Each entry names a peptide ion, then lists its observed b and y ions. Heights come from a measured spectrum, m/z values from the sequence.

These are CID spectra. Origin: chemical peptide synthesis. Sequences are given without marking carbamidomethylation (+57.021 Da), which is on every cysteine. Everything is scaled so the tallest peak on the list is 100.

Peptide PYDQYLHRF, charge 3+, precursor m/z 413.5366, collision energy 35
571.275 [100] "y8^2"
459.211 [86] "b7^2"
459.246 [86] "y3"
489.743 [62] "y7^2"
572.330 [31] "y4"
667.272 [29] "b5"
504.209 [25] "b4"
376.150 [20] "b3"
432.230 [14] "y6^2"
322.187 [13] "y2"
230.127 [9] "y3^2"
166.086 [8] "y1"
261.123 [8] "b2"
286.669 [7] "y4^2"
537.262 [7] "b8^2"
735.394 [6] "y5"
368.200 [5] "y5^2"
780.356 [1] "b6"
863.452 [1] "y6"
978.479 [1] "y7"
917.415 [1] "b7"

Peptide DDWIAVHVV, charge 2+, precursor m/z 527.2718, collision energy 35
354.214 [100] "y3"
700.330 [86] "b6"
417.140 [72] "b3"
637.403 [51] "y6"
468.732 [38] "b8^2"
453.282 [30] "y4"
601.262 [30] "b5"
412.245 [29] "y7^2"
823.482 [25] "y7"
837.389 [17] "b7"
936.457 [17] "b8"
231.061 [8] "b2"
419.198 [6] "b7^2"
217.155 [5] "y2"
530.225 [1] "b4"
227.145 [1] "y4^2"
938.509 [1] "y8"
524.319 [1] "y5"
319.205 [1] "y6^2"

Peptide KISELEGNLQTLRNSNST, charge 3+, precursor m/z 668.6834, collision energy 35
899.476 [100] "b16^2"
942.992 [73] "b17^2"
741.917 [39] "b13^2"
842.455 [34] "b15^2"
798.939 [16] "b14^2"
556.801 [13] "b10^2"
892.448 [12] "y8"
678.317 [10] "y6"
871.452 [8] "b8"
607.325 [7] "b11^2"
492.772 [7] "b9^2"
522.215 [7] "y5"
791.401 [6] "y7"
700.388 [6] "b6"
984.536 [5] "b9"
652.831 [5] "y12^2"
571.345 [4] "b5"
1112.595 [4] "b10"
1020.507 [3] "y9"
207.098 [2] "y2"
446.728 [2] "y8^2"
881.932 [2] "y16^2"
321.140 [2] "y3"
938.474 [2] "y17^2"
436.230 [2] "b8^2"
510.757 [1] "y9^2"
458.261 [1] "b4"
624.321 [1] "y11^2"
567.299 [1] "y10^2"
242.186 [1] "b2"
396.204 [1] "y7^2"
757.409 [1] "b7"
1213.642 [1] "b11"
408.173 [1] "y4"
838.416 [1] "y15^2"
286.176 [1] "b5^2"
329.218 [1] "b3"
1326.726 [1] "b12"
379.208 [1] "b7^2"
1133.591 [1] "y10"
1247.634 [1] "y11"
1482.828 [1] "b13"
1304.655 [1] "y12"